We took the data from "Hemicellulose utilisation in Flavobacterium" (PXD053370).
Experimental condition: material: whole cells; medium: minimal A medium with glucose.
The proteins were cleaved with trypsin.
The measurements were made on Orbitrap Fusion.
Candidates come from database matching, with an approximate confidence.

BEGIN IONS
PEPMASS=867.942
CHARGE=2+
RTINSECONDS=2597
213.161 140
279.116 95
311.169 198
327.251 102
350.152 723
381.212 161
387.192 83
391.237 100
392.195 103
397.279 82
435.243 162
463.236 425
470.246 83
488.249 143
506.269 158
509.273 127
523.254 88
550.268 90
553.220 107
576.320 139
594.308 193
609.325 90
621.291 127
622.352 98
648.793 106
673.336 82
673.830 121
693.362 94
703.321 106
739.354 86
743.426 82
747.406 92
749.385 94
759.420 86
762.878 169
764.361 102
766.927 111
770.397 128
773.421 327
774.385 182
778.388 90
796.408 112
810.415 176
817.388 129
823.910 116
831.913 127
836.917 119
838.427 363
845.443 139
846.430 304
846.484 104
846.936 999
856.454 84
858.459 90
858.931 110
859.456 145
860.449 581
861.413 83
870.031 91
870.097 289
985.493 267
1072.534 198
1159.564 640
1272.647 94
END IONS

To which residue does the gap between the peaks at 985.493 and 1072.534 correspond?
Gap: 87.041 | Match: serine (S) | Residue mass: 87.032

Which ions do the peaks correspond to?
350.152 -> b3 | 381.212 -> y3 | 435.243 -> a4 | 463.236 -> b4 | 509.273 -> y4 | 576.320 -> b5 | 622.352 -> y5 | 693.362 -> y12 2+ | 823.910 -> y14-NH3 2+ | 856.454 -> y7 | 858.931 -> p-H2O 2+ | 861.413 -> b8-H2O | 985.493 -> y8 | 1072.534 -> y9 | 1159.564 -> y10 | 1272.647 -> y11

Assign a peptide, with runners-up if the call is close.
AMFILSSESFLQAYK, 0.99